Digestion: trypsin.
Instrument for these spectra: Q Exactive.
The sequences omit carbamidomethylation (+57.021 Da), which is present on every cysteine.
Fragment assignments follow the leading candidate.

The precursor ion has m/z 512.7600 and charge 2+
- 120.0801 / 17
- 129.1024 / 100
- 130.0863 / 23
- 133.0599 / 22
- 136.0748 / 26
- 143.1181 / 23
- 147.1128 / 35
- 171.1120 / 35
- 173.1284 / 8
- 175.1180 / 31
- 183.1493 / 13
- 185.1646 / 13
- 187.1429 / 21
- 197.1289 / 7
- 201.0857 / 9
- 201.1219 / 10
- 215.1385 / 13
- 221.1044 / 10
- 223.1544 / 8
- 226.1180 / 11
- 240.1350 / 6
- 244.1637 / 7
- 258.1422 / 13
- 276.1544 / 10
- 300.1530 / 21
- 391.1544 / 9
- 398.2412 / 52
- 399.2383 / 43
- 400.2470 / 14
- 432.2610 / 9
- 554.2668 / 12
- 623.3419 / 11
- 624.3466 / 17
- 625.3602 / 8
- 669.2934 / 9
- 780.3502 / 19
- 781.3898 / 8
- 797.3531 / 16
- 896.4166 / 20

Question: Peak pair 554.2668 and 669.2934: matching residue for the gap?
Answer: A residue mass of 115.0269, that of aspartate (D), matches the observed gap of 115.0266.

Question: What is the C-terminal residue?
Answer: K, lysine.

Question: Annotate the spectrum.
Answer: 147.1128: y1, 276.1544: y2, 554.2668: y4, 669.2934: y5, 797.3531: y6, 896.4166: y7, 129.1024: y1-18, 130.0863: y1-17, 258.1422: y2-18, 120.0801: imm(F)

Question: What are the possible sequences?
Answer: KVQDFMEK
Probability correct: 99%